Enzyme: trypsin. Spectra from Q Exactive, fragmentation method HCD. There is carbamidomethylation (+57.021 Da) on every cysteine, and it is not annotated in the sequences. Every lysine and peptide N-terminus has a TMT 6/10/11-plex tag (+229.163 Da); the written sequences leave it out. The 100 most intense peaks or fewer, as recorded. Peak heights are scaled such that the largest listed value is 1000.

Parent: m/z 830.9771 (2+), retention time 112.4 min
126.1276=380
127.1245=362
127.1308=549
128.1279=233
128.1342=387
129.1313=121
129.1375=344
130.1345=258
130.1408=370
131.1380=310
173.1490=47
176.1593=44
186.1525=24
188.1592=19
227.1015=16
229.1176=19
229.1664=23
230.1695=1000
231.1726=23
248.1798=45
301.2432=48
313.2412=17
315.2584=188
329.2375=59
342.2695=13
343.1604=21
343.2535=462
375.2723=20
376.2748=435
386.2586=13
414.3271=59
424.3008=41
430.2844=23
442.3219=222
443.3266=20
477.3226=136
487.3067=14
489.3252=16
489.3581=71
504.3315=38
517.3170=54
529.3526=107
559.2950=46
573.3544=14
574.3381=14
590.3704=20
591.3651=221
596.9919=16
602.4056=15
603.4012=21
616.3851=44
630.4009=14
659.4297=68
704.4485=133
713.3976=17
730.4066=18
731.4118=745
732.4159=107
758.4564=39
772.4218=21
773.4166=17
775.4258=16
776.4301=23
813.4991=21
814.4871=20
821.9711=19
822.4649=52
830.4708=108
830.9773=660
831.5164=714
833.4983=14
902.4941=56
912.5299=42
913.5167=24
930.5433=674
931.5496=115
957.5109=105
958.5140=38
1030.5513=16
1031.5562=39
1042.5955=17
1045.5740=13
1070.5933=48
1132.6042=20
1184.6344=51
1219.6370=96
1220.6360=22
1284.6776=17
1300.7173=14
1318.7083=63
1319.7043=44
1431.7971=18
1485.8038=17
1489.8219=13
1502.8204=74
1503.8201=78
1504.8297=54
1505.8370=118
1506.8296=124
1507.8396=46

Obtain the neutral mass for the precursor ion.
1659.940 Da, i.e. (m/z − 1.00728) × 2.

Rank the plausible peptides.
LVSSDPEINTK
ID confidence: 99%

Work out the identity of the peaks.
376.2748,y1
477.3226,y2
591.3651,y3
704.4485,y4
833.4983,y5
930.5433,y6
1045.5740,y7
1132.6042,y8
1219.6370,y9
1318.7083,y10
343.2535,b1
442.3219,b2
529.3526,b3
616.3851,b4
731.4118,b5
957.5109,b7
1070.5933,b8
1184.6344,b9
573.3544,y3-18
574.3381,y3-17
912.5299,y6-18
913.5167,y6-17
713.3976,b5-18
315.2584,a1
414.3271,a2
1042.5955,a8
821.9711,prec-18^2+
822.4649,prec-17^2+
830.9773,prec^2+
227.1015,int(PE)
230.1695,cleaved tag
126.1276,reporter ion
127.1245,reporter ion
127.1308,reporter ion
128.1279,reporter ion
128.1342,reporter ion
129.1313,reporter ion
129.1375,reporter ion
130.1345,reporter ion
130.1408,reporter ion
131.1380,reporter ion
231.1726,cleaved tag 13C
443.3266,b2 13C
732.4159,b5 13C
931.5496,y6 13C
958.5140,b7 13C
1220.6360,y9 13C
1319.7043,y10 13C